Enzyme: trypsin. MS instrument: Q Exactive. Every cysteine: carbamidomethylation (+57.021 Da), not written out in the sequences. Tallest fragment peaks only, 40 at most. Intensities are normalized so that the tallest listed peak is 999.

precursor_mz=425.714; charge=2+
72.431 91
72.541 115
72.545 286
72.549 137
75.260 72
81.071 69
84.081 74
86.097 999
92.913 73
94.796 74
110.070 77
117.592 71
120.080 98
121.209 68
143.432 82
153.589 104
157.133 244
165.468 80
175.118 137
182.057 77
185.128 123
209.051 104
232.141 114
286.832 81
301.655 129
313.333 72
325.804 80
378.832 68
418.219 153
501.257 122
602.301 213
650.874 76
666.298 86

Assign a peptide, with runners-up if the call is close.
  LATM[Oxidation]WGR	99%

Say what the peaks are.
175.118  y1
232.141  y2
418.219  y3
666.298  y5
185.128  b2
501.257  y4-CH4SO
602.301  y5-CH4SO
157.133  a2
86.097  Imm-L/I

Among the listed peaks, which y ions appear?
y1, y2, y3 and y5.